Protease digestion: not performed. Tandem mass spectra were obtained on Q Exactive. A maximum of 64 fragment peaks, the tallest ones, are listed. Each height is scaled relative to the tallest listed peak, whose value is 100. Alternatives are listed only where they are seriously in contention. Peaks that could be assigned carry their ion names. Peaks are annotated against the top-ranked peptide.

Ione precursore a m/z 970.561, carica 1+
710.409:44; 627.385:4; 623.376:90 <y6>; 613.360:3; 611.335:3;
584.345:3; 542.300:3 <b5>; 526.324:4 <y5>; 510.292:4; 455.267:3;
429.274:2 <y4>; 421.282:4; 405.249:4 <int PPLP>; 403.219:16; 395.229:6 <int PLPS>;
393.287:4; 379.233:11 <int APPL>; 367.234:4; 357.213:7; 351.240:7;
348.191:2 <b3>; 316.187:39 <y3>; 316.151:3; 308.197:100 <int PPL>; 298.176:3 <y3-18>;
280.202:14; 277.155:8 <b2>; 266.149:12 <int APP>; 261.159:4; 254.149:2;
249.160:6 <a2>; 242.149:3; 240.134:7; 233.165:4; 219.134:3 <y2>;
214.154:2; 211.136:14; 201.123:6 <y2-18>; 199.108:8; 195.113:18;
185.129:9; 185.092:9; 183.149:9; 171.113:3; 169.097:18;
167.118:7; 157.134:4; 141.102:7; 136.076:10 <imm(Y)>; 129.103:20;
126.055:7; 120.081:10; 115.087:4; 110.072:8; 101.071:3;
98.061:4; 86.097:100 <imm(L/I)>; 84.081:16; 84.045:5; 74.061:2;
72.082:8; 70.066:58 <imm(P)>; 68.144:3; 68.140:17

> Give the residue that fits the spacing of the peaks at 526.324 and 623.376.
gap=97.052; residue=proline (P); residue mass=97.053

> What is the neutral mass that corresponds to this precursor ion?
The expression (m/z − 1.00728) × 1 evaluates to 969.554 Da.

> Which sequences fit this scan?
IYAPPLPSL 98%

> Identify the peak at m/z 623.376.
The signal at m/z 623.376 corresponds to y6, namely the last 6 residues (PPLPSL), charge 1+.

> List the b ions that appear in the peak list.
b2, b3 and b5.

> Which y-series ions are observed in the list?
y2, y3, y4, y5 and y6.

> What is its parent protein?
A-kinase anchor protein 1, mitochondrial (AKAP1, Q92667), residues 683 to 691.